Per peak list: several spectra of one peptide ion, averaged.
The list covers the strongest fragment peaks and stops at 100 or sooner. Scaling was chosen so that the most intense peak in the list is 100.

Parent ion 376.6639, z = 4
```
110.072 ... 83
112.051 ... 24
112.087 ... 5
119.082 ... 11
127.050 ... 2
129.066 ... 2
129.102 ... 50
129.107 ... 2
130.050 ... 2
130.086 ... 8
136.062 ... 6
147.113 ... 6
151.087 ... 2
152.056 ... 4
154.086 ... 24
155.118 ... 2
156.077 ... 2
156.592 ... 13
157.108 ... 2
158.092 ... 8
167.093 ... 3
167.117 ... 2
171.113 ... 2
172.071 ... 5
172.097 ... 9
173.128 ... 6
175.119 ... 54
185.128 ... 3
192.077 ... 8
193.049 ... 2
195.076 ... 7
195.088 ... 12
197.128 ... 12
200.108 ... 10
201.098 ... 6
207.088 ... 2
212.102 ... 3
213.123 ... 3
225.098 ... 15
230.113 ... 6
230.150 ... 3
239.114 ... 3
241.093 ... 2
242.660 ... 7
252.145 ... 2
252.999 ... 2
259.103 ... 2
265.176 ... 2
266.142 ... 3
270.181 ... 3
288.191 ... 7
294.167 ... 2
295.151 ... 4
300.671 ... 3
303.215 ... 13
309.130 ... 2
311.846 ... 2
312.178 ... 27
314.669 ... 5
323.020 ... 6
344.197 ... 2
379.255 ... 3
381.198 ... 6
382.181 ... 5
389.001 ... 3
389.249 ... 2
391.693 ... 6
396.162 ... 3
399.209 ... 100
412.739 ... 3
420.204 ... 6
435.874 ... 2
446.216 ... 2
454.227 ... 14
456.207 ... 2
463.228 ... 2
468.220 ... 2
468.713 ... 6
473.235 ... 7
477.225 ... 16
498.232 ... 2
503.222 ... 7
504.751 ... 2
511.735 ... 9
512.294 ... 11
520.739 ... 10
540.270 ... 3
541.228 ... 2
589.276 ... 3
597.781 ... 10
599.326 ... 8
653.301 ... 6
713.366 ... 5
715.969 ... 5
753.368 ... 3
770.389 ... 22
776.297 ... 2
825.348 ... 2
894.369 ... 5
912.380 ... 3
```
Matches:
  T[Phospho]QDATHGNSLSHR [strong, 95%]
PTMs: phosphorylation on T1
Calculated monoisotopic mass: 1502.6263 Da
Intensity explained: 55%
Source protein: Large ribosomal subunit protein uL3 (rplC, P60438)
Protein positions: 129-141
Order taken from the database: T1-Q2
Annotation: 110.072 (imm. H), 112.087 (imm. R-NH3), 156.592 (y2^2+), 157.108 (y1-H2O), 158.092 (y1-NH3), 167.093 (int HG-CO), 172.071 (int GN), 175.119 (y1), 195.088 (int HG), 200.108 (y3^2+), 207.088 (int SH-H2O), 212.102 (b2-H3PO4), 225.098 (int SH), 239.114 (int TH), 241.093 (int GNS-H2O), 259.103 (int GNS), 294.167 (y2-H2O), 295.151 (y2-NH3), 309.130 (int HGN), 312.178 (y2), 381.198 (y3-H2O), 382.181 (y3-NH3), 396.162 (int HGNS), 399.209 (y3), 454.227 (y8^2+), 504.751 (y9^2+), 512.294 (y4), 540.270 (y10^2+), 589.276 (y11-NH3^2+), 597.781 (y11^2+), 599.326 (y5), 653.301 (y12-NH3^2+), 713.366 (y6), 753.368 (y7-NH3), 770.389 (y7), 894.369 (b9-H3PO4)

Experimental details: The analysed material came from Escherichia coli. Peptides were fragmented with HCD.